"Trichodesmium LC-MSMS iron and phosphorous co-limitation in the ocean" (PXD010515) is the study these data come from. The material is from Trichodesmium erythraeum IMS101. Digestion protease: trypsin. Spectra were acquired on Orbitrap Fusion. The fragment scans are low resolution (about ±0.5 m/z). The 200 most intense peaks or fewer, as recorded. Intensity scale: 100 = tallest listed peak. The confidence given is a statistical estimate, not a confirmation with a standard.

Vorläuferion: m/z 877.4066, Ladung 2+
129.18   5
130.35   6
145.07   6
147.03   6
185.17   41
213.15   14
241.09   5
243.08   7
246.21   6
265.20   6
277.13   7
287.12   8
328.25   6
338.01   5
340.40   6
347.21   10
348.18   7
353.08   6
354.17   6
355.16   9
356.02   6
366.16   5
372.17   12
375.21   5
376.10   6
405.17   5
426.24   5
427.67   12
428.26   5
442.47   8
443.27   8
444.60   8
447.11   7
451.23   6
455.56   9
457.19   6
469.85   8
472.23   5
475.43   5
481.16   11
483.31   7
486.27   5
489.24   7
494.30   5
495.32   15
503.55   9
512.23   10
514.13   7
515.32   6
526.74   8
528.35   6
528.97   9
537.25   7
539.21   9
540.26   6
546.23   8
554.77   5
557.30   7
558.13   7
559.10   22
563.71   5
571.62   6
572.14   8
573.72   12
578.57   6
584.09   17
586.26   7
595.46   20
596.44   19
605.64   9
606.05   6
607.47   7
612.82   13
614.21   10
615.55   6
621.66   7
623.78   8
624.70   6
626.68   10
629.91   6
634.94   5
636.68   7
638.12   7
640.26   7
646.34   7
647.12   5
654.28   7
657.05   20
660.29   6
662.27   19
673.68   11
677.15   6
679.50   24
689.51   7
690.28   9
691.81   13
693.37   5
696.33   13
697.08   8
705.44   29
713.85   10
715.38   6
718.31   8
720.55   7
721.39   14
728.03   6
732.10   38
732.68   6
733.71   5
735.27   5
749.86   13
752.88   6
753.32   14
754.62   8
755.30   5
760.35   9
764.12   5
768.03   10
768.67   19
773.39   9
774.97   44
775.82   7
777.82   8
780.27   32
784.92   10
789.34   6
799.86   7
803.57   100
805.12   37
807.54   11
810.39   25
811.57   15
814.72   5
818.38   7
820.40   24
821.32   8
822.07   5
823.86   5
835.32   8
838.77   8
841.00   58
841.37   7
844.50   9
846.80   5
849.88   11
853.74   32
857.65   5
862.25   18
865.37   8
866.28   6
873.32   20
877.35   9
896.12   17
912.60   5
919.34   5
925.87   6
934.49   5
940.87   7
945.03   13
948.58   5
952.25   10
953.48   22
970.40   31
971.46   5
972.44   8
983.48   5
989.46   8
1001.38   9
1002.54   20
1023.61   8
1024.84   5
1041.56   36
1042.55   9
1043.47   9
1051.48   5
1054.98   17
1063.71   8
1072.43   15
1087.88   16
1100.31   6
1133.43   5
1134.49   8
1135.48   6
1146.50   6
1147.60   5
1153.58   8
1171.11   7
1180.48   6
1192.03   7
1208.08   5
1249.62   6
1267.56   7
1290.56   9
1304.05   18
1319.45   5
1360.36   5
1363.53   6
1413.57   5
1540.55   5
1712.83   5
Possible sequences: {"VLEENQAC[Carbamidomethyl]NTTFEAK": "90%"}
Modified residues: carbamidomethylation on C8
Formula: C73H116N20O28S
Theoretical neutral mass: 1752.7989 Da
Error: -0.1 ppm
Source protein: NmrA-like (Tery_3457, Q10YX5)
Position in protein: 456-470
Species: Trichodesmium erythraeum
Labelled peaks: y1 = 147.03, y3 = 347.21, y4 = 494.30, y5 = 595.46, y7 = 810.39, y8 = 970.40, y9 = 1041.56, b2 = 213.15, y1-H2O = 129.18, y8-NH3 = 953.48, a2 = 185.17, a5 = 557.30, y6 or b6-NH3 = 696.33, y7 M+1 = 811.57, y8 M+1 = 971.46, y9 M+1 = 1042.55